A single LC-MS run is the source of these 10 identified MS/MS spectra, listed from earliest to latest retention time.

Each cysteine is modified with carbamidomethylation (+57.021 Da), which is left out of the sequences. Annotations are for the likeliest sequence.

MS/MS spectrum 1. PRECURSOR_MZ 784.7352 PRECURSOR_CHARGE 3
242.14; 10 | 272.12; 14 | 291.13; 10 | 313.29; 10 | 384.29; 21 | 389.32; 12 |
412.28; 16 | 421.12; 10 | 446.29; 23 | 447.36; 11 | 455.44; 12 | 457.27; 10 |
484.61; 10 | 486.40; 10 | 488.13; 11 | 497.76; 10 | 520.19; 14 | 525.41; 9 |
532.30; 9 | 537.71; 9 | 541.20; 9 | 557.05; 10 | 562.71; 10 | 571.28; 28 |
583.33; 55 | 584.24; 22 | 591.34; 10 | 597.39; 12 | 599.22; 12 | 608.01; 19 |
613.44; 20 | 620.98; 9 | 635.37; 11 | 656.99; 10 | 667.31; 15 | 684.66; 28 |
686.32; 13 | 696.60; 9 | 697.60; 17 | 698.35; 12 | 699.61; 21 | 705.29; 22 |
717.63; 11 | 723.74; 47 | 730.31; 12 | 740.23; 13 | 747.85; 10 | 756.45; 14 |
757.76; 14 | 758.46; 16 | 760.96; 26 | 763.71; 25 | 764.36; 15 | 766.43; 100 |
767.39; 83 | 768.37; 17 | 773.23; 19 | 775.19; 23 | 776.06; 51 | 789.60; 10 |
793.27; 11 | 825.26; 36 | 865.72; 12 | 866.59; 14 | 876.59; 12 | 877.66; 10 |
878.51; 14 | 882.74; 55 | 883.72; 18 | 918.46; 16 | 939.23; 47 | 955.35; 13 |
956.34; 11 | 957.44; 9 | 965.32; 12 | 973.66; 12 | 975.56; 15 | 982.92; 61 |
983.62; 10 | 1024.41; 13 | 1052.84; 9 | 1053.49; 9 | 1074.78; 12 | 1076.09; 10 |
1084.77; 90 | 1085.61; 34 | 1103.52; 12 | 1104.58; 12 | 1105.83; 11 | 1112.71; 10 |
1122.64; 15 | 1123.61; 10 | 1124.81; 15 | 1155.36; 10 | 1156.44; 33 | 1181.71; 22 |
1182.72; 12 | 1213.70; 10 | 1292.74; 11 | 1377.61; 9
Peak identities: y3 +SGK at 291.13, y8 at 918.46, y9 +G at 975.56, y10 +H at 1112.71, y11 +T at 1213.70, y14 2+ +GHL at 760.96, y15 2+ +G at 789.60, y16 2+ +A at 825.26, y17 2+ +D at 882.74, y18 2+ +L at 939.23, y19 2+ +S at 982.92, y21 2+ +GM(ox) at 1084.77, b3 +AIG at 242.14, b4 +M(ox) at 389.32, b13 2+ at 620.98, b14 +H at 1377.61, b22 2+ at 1103.52, b6-H2O at 571.28, b7-H2O at 686.32
Putative peptide: AIGM(ox)SLDAGGHLTHGFRPNISGK, 0.99

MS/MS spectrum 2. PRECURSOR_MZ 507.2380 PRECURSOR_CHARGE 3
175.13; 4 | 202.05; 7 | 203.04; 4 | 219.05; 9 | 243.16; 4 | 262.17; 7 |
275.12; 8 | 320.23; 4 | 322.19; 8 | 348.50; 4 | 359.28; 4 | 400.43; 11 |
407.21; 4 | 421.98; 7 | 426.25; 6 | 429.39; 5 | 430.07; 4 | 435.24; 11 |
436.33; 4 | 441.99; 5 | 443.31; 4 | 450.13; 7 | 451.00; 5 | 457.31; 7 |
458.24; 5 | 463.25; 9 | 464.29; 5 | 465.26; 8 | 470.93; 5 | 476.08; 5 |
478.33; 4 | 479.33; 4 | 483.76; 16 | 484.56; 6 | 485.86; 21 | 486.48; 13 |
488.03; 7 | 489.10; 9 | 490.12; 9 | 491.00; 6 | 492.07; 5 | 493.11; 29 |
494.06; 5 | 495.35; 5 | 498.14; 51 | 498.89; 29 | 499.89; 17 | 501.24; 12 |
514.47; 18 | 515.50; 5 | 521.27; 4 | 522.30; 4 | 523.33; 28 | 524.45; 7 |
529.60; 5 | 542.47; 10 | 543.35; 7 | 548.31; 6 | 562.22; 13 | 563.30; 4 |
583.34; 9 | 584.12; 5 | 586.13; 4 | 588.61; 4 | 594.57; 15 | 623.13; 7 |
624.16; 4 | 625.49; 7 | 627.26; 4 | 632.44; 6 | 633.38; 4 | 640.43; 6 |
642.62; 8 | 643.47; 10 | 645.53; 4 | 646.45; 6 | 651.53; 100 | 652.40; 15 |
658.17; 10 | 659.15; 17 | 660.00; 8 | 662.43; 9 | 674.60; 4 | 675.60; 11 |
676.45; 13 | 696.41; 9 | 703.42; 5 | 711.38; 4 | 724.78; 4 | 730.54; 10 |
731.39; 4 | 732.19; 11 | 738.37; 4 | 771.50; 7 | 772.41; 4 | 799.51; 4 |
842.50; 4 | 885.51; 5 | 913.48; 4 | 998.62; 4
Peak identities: y1 +R at 175.13, y2 +F at 322.19, y3 +I at 435.24, y4 +L at 548.31, y5 +N at 662.43, y6 +H at 799.51, y6 2+ at 400.43, y8 2+ +PM at 514.47, y9 2+ +C at 594.57, y10 2+ +N at 651.53, y11 3+ +M(ox) at 483.76, b2 +AM(ox) at 219.05, b4 +NC at 493.11, b8 2+ at 486.48, a5 at 562.22, prec-H2O 3+ at 501.24, y3 isotope at 436.33, b4 isotope at 494.06
Putative peptide: AM(ox)NCPMHNLIFR, 0.99

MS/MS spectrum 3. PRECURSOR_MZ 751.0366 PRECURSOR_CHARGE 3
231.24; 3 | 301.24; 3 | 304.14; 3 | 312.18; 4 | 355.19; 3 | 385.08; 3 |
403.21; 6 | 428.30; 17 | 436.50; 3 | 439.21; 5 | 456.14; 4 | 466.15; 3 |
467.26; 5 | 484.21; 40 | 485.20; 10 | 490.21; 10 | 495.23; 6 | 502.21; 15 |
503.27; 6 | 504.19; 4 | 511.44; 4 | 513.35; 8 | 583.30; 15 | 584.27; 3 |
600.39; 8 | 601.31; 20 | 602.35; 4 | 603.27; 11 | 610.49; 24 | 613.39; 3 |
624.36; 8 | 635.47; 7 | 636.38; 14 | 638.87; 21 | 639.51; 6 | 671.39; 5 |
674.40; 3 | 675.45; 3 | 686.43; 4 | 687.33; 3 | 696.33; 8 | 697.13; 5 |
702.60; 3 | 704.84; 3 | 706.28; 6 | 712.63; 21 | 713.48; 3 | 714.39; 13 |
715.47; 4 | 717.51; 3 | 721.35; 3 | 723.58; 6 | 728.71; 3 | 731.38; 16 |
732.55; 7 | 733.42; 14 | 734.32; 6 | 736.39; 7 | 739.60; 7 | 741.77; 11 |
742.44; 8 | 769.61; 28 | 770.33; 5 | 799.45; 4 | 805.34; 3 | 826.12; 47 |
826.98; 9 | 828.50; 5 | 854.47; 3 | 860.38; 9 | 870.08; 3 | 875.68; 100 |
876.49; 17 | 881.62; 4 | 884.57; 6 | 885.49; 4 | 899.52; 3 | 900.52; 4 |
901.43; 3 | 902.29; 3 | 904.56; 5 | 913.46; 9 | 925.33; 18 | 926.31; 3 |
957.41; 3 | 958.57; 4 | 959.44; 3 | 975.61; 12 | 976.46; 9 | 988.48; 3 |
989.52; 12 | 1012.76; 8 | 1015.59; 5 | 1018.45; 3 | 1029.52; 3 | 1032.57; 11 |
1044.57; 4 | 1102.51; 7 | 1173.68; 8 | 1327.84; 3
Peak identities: y8 at 884.57, y11 2+ +PTH at 610.49, y12 2+ +G at 638.87, y13 2+ +F at 712.63, y14 2+ +N at 769.61, y14 3+ at 513.35, y15 2+ +I at 826.12, y16 2+ +V at 875.68, y17 2+ +V at 925.33, b4 at 403.21, b5 +V at 502.21, b6 +V at 601.31, b7 +I at 714.39, b8 +N at 828.50, b10 +FG at 1032.57, b5-H2O at 484.21, b6-H2O at 583.30, b7-H2O at 696.33, y18 2+ or b9 at 975.61, b5-H2O isotope at 485.20, b5 isotope at 503.27, b6-H2O isotope at 584.27, b6 isotope at 602.35, b7 isotope at 715.47, y8 isotope at 885.49
Putative peptide: GDETVVINFGPTHPSTHGVMR, 0.99

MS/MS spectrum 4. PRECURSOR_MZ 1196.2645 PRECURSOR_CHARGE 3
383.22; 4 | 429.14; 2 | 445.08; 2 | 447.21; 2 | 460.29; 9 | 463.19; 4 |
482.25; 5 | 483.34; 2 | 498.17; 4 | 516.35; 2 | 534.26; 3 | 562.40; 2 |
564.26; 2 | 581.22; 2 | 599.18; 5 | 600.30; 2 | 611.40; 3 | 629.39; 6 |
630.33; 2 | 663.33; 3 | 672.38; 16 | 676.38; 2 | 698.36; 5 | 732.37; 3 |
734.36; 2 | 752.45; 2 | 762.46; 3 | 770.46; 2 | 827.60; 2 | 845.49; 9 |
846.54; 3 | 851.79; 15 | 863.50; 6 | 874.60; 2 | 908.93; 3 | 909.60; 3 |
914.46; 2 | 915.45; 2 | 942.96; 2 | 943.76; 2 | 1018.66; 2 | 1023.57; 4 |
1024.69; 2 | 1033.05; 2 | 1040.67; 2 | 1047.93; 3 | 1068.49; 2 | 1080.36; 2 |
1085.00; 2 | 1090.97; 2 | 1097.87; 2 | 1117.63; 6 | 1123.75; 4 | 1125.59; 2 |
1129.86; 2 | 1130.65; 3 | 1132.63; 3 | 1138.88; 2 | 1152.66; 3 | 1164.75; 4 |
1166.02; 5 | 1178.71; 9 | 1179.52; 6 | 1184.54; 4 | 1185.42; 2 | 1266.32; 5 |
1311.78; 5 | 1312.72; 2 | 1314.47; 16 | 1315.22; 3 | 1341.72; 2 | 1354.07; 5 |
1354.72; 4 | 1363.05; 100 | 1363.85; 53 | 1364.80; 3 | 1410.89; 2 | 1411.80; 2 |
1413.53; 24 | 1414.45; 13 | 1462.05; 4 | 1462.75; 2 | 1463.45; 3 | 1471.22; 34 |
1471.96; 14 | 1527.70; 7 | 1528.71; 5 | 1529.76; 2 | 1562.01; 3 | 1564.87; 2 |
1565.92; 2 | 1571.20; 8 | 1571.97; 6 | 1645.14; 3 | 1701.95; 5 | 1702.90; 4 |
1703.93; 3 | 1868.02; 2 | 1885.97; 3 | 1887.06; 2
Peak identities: y4 at 460.29, y6 +TD at 676.38, y10 at 1164.75, y11 +F at 1311.78, y15 at 1701.95, y15 2+ at 851.79, y24 2+ at 1314.47, y25 2+ +P at 1363.05, y26 2+ +T at 1413.53, y27 2+ +D at 1471.22, b5 at 534.26, b7 +ID at 762.46, b8 +T at 863.50, b13 at 1354.72, b18 at 1885.97, b22 2+ at 1138.88, b5-H2O at 516.35, b8-H2O at 845.49, b8-H2O isotope at 846.54, y11 isotope at 1312.72, y15 isotope at 1702.90, b18 isotope at 1887.06
Putative peptide: EAVFSIDTPPPTVSGHLHPGHVFSYTHTDTIAR, 0.90

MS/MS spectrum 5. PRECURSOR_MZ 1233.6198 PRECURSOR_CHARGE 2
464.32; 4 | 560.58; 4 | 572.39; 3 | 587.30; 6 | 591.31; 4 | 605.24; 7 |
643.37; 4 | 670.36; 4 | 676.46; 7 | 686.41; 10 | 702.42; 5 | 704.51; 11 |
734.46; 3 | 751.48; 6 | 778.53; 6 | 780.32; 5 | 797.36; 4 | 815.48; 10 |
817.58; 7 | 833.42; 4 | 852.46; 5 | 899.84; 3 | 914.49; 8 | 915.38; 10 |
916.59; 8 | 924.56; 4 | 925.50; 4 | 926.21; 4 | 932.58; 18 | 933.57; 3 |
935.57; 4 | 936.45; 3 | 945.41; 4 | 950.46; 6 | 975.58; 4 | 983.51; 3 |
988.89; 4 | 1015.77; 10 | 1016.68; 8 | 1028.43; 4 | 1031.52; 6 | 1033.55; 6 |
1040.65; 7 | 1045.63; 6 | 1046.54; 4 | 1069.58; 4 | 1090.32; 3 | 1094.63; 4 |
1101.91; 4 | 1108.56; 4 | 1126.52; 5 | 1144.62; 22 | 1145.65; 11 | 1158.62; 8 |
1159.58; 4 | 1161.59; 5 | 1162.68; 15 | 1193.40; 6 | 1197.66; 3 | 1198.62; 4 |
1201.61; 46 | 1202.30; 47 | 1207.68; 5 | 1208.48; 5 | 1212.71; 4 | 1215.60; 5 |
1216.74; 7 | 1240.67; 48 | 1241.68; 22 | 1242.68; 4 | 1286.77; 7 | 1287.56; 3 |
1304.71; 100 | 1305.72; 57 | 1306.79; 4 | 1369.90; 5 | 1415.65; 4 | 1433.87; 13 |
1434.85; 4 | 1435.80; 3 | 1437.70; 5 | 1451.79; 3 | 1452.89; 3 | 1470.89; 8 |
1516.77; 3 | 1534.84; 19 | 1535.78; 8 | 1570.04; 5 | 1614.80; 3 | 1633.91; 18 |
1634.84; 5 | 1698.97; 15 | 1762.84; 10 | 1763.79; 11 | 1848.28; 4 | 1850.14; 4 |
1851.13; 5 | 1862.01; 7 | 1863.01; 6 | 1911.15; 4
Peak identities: y6 at 778.53, y7 +M(ox) at 925.50, y11 at 1207.68, y12 +P at 1304.71, y13 +E at 1433.87, y14 +T at 1534.84, y15 +V at 1633.91, y15 2+ at 817.58, y16 +E at 1762.84, y17 +V at 1862.01, b7 at 704.51, b9 +EV at 932.58, b10 +T at 1033.55, b11 +E at 1162.68, y12-H2O at 1286.77, y14-H2O at 1516.77, b7-H2O at 686.41, b8-H2O at 815.48, b9-H2O at 914.49, b10-H2O at 1015.77, b11-H2O at 1144.62, a5 at 464.32, a7 at 676.46, b9 isotope at 933.57, b10-H2O isotope at 1016.68, b11-H2O isotope at 1145.65, y12 isotope at 1305.72, y13 isotope at 1434.85, y14 isotope at 1535.78, y15 isotope at 1634.84, y16 isotope at 1763.79, y17 isotope at 1863.01
Putative peptide: YTGGILVEVTEPPAGGM(ox)PYKQDK, 0.90

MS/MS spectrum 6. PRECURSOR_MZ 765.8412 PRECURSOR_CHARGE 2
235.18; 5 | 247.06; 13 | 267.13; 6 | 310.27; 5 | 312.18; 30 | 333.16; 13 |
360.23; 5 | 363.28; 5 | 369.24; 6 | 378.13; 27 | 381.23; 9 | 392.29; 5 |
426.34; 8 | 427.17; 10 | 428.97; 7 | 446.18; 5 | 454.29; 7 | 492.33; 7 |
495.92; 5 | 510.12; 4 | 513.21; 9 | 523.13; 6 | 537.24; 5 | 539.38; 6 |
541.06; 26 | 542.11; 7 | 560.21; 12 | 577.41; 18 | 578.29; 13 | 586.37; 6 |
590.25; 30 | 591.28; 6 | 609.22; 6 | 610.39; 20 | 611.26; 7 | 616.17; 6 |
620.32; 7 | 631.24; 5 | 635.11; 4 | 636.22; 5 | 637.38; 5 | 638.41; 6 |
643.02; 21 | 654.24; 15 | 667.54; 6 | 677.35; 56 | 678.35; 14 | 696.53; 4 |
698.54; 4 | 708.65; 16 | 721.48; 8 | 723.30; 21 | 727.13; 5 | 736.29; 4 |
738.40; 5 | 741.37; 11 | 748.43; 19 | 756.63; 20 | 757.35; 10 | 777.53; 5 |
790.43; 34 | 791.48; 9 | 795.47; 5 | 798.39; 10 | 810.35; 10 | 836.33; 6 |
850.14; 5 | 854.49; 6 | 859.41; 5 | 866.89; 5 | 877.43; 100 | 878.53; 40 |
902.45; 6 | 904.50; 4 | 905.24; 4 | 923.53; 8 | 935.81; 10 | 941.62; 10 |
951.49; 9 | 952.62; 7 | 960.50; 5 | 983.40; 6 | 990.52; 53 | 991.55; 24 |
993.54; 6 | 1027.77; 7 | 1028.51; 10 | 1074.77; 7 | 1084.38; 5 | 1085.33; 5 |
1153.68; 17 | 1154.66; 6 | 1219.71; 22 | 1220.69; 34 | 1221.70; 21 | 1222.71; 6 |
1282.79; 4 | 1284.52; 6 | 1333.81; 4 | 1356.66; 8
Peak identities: y2 +HR at 312.18, y3 +D at 427.17, y4 +Y at 590.25, y5 +S at 677.35, y6 +L at 790.43, y7 +S at 877.43, y8 +L at 990.52, y8 2+ at 495.92, y9 +Y at 1153.68, y9 2+ at 577.41, y10 +M at 1284.52, y10 2+ at 643.02, y11 2+ +M at 708.65, b2 +DM at 247.06, b3 +M at 378.13, b4 +Y at 541.06, b5 +L at 654.24, b6 +S at 741.37, b7 +L at 854.49, b11 at 1356.66, y7-H2O at 859.41, b3-H2O at 360.23, b4-H2O at 523.13, b5-H2O at 636.22, b6-H2O at 723.30, b7-H2O at 836.33, a4 at 513.21, b4 isotope at 542.11, y4 isotope at 591.28, y5 isotope at 678.35, y6 isotope at 791.48, y7 isotope at 878.53, y8 isotope at 991.55, y9 isotope at 1154.66
Putative peptide: DMMYLSLSYDHR, 0.99

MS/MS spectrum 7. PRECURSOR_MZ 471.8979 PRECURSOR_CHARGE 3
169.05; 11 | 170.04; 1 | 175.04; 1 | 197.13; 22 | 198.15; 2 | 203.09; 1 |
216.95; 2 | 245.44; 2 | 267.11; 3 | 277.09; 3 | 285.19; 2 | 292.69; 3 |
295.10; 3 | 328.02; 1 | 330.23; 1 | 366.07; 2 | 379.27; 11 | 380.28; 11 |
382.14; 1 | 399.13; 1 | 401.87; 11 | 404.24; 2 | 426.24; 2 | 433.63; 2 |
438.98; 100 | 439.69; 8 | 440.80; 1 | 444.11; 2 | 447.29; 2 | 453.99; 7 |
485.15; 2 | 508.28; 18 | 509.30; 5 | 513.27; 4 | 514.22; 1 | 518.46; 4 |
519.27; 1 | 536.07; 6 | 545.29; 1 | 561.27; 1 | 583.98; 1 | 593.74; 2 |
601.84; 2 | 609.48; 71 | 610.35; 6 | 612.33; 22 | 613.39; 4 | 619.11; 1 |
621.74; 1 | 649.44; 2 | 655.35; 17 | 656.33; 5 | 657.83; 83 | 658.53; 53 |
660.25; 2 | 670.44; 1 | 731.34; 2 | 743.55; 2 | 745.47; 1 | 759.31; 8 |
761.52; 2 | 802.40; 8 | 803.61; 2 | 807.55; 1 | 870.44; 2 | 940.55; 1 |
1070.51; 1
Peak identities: y3 +GFR at 379.27, y4 +E at 508.28, y5 +F at 655.35, y6 +F at 802.40, y6 2+ at 401.87, y8 2+ +MH at 536.07, y9 2+ +F at 609.48, y10 2+ +P at 657.83, y10 3+ at 438.98, b2 +VP at 197.13, b5 +FMH at 612.33, b6 +F at 759.31, b6 2+ at 380.28, b7 2+ +F at 453.99, b8 2+ +E at 518.46, a2 at 169.05, a4 at 447.29, b5 isotope at 613.39, y5 isotope at 656.33
Putative peptide: VPFMHFFEGFR, 0.99

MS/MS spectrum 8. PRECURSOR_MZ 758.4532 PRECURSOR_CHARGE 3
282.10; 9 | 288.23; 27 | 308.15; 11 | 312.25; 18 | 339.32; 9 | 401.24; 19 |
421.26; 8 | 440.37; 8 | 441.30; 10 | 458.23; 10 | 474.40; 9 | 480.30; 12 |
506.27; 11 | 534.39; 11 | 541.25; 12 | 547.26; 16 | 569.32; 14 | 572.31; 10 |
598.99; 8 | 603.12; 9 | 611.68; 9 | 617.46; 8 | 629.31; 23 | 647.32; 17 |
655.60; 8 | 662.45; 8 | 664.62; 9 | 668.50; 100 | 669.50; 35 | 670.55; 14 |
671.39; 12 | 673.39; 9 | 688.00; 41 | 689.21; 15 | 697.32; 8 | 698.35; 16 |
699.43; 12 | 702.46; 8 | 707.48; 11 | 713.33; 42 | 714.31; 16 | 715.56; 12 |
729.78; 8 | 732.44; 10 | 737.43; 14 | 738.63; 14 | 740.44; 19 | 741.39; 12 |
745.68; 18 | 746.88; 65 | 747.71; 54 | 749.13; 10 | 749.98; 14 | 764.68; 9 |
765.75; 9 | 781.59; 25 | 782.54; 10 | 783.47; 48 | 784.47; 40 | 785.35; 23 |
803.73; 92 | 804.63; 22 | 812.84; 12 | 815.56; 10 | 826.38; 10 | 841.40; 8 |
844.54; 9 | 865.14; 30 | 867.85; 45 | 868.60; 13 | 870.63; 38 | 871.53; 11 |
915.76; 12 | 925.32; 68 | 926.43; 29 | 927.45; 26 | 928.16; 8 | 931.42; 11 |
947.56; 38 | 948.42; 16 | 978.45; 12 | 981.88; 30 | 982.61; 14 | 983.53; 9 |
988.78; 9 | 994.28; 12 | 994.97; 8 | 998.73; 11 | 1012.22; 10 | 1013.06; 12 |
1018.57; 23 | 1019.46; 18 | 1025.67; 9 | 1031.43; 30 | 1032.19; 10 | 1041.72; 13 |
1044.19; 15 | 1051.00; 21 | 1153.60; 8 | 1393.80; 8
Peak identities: y4 at 458.23, y7 +DPL at 783.47, y12 2+ at 698.35, y13 2+ +P at 746.88, y15 2+ +KI at 867.85, y16 2+ +D at 925.32, y17 2+ +I at 981.88, y18 2+ +V at 1031.43, y18 3+ at 688.00, b3 +LVV at 312.25, b7 at 781.59, b9 +PF at 1025.67, y6 or b6 at 668.50, y14 2+ or b14 2+ at 803.73, b7 isotope at 782.54
Putative peptide: LVVIDKIPFPRPDDPLVLAR, 0.99

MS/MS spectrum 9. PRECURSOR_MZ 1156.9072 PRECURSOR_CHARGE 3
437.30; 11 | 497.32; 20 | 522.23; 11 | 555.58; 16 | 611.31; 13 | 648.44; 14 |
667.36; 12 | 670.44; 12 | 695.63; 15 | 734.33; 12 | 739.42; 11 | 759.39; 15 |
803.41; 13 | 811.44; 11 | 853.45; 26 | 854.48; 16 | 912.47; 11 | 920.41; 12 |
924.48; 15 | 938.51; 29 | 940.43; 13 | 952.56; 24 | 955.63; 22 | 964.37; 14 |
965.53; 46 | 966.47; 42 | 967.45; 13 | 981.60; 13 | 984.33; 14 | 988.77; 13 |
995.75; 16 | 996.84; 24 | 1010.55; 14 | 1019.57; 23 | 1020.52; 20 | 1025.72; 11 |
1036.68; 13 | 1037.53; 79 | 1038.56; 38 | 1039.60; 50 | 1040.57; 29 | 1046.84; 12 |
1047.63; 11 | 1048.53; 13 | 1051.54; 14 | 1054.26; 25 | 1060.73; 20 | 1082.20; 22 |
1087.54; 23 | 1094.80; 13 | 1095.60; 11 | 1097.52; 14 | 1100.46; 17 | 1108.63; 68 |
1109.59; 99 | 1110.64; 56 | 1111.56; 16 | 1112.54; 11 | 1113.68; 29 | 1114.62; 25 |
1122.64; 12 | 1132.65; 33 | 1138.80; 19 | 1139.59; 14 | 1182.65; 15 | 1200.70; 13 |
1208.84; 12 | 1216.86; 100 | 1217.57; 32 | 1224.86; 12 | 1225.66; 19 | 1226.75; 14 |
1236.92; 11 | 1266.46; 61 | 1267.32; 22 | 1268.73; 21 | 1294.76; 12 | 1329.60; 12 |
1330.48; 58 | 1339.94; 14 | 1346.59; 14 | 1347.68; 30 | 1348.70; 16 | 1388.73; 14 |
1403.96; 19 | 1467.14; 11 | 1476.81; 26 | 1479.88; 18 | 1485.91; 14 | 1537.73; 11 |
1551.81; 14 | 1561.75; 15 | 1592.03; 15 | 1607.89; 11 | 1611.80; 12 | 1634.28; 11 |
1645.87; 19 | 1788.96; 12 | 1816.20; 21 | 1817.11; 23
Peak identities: y7 at 739.42, y8 +N at 853.45, y9 +V at 952.56, y10 +S at 1039.60, y11 +W at 1225.66, y14 +AQL at 1537.73, y19 2+ at 1054.26, y22 2+ +LPD at 1216.86, y23 2+ +V at 1266.46, y25 2+ +GA at 1330.48, y26 2+ +M(ox) at 1403.96, b9 at 938.51, b10 +V at 1037.53, b14 at 1476.81, b10-H2O at 1019.57, b11-H2O at 1132.65, b21 2+ or a11 at 1122.64, y8 isotope at 854.48, b10 isotope at 1038.56, y10 isotope at 1040.57, y11 isotope at 1226.75
Putative peptide: LIFSSDM(ox)GAVLPDNPTEQAQLWSVNAHGADLR, 0.90

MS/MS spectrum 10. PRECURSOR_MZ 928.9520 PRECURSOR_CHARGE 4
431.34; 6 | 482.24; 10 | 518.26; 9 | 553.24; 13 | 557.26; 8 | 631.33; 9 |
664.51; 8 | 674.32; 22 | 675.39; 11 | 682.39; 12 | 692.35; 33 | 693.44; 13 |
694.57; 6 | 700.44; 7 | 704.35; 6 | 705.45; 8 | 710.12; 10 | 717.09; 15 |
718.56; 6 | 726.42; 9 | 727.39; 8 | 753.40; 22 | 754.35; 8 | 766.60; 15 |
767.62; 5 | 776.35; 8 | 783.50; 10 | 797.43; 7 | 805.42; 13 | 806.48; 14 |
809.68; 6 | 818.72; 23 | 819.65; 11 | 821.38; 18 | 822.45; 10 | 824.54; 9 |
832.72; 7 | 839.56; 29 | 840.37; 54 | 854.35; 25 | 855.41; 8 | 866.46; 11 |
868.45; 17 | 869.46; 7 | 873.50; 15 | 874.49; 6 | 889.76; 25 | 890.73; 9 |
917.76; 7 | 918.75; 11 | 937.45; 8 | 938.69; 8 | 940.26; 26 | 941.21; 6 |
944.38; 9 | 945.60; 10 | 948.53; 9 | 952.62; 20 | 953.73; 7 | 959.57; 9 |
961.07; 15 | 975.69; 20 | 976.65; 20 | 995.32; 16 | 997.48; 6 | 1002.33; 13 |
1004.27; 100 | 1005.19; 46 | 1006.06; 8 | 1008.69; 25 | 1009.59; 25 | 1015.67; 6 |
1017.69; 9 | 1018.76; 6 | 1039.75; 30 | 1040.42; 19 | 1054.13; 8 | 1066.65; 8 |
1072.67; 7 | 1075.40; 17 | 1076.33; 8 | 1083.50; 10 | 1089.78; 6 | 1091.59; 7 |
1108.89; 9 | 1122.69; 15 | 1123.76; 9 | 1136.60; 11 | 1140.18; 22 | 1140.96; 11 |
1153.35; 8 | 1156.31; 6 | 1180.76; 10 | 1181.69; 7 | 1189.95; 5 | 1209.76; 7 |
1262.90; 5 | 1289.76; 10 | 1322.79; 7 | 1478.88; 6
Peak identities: y6 at 704.35, y7 +T at 805.42, y8 +F at 952.62, y9 +M at 1083.50, y10 +P at 1180.76, y13 2+ +VHD at 766.60, y14 2+ +F at 840.37, y15 2+ +V at 889.76, y16 2+ +T at 940.26, y17 2+ +A at 975.69, y18 2+ +G at 1004.27, y19 2+ +A at 1039.75, y20 2+ +A at 1075.40, b7 at 692.35, b8 +F at 839.56, b11 +PTV at 1136.60, b13 +AD at 1322.79, b22 2+ at 1091.59, b24 2+ +VH at 1209.76, b4-H2O at 431.34, b5-H2O at 518.26, y12 2+ or y20 3+ at 717.09, b7 isotope at 693.44, y8 isotope at 953.73, y10 isotope at 1181.69
Putative peptide: ETAFSGVFPTVADLEAAGATVFVHDPMFTDEELAK, 0.99

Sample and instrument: The specimen is from Cutibacterium granulosum DSM 20700. Digestion enzyme: trypsin. The spectra come from Orbitrap Fusion Lumos, and fragmentation was by CID. Fragments were measured at unit resolution, so match them within 0.5 m/z.